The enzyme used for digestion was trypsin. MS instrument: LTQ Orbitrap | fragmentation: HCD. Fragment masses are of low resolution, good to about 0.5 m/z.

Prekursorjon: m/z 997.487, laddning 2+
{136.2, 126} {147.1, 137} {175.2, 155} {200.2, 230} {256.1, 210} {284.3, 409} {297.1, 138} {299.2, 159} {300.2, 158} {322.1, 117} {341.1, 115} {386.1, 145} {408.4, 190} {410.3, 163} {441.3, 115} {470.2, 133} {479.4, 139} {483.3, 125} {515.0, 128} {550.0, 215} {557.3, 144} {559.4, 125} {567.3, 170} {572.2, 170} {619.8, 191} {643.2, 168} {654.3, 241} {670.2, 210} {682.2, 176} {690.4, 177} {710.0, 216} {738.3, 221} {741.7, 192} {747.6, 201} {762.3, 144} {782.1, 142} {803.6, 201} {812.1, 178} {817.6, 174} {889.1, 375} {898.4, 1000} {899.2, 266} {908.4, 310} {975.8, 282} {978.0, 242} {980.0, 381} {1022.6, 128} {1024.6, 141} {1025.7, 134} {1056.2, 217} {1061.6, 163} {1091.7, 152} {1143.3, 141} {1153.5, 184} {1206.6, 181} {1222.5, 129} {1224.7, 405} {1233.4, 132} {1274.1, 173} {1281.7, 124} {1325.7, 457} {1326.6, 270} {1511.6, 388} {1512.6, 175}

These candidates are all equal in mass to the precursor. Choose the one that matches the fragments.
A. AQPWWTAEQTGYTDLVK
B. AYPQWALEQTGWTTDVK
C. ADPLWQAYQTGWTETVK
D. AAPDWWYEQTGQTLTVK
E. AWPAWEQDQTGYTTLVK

A = AQPWWTAEQTGYTDLVK. Looking at matched b and y ions, we get 11 for A, 1 for B, 3 for C, 2 for D and 3 for E.

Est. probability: 0.99
Peak assignments: {"136.2": "imm. Y", "147.1": "y1", "200.2": "b2", "297.1": "b3", "483.3": "b4", "889.1": "y15-H2O 2+", "898.4": "y15 2+", "1024.6": "y9", "1153.5": "y10", "1206.6": "y11-H2O", "1224.7": "y11", "1325.7": "y12", "1326.6": "y12 13C", "1511.6": "y13", "1512.6": "y13 13C"}